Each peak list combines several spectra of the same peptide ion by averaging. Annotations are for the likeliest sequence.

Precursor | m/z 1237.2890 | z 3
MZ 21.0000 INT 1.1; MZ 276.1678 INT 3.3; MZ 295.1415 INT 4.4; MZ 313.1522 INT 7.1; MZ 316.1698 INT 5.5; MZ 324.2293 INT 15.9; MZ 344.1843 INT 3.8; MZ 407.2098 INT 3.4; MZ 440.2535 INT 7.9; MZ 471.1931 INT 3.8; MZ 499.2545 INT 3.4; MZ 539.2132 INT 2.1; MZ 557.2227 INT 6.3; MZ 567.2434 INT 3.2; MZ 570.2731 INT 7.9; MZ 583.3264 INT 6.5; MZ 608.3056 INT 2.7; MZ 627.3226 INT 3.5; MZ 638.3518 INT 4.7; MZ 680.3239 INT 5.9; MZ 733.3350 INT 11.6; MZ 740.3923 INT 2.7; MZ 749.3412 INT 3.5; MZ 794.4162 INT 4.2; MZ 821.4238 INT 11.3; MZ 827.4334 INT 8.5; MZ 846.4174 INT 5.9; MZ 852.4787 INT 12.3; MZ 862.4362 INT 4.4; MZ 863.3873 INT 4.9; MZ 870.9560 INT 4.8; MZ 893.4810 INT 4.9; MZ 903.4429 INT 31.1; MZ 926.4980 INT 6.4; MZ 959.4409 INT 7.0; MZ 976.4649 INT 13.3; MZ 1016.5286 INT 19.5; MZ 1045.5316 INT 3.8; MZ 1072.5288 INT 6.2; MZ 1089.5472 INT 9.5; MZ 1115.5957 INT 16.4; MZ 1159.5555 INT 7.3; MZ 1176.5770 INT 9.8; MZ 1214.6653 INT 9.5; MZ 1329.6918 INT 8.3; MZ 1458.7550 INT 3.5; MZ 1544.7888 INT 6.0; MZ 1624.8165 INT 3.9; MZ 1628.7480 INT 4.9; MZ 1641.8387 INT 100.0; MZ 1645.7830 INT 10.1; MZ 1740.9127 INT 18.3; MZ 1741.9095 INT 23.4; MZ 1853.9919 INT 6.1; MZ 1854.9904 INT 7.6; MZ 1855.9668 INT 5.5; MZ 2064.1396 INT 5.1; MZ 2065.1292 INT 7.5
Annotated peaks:
- 276.1678: y2 +TR
- 407.2098: y3 +M
- 570.2731: y4 +Y
- 733.3350: y5 +Y
- 846.4174: y6 +L
- 903.4429: y7 +G
- 1016.5286: y8 +L
- 1115.5957: y9 +V
- 1214.6653: y10 +V
- 1329.6918: y11 +D
- 1544.7888: y13 +SQ
- 1641.8387: y14 +P
- 821.4238: y14++
- 1740.9127: y15 +V
- 870.9560: y15++
- 1853.9919: y16 +I
- 2064.1396: y18 +PI
- 316.1698: b3 +ALM
- 749.3412: b7
- 1624.8165: y14-NH3
- 862.4362: y15-NH3++
- 959.4409: b9-H2O
- 1072.5288: b10-H2O
- 1159.5555: b11-H2O
- 1628.7480: b16-H2O
- 295.1415: PSQ-H2O internal
- 313.1522: PSQ internal
- 324.2293: PII internal
- 567.2434: PAN[+0.9840]GEP internal
- 1741.9095: y15 13C
- 1854.9904: y16 13C
- 1855.9668: y16 13C2
- 2065.1292: y18 13C
Proposed peptide: ALMMSTNN[+0.9840]ILSPAN[+0.9840]GEPIIVPSQDVVLGLYYMTR, probability 0.90 or ALMMSTN[+0.9840]NILSPAN[+0.9840]GEPIIVPSQDVVLGLYYMTR, probability 0.10
Molecular formula: C164H265N39O52S3; Monoisotopic mass: 3708.8453 Da; Explained intensity: 73%; Backbone bonds with an ion: 17 of 33; Taxon: Escherichia coli; Order not shown by the fragments: A1-M3, M4-N7, N8-E16, P17-I18, S22-Q23, T33-R34

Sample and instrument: The specimen is from Escherichia coli. Fragmented using HCD.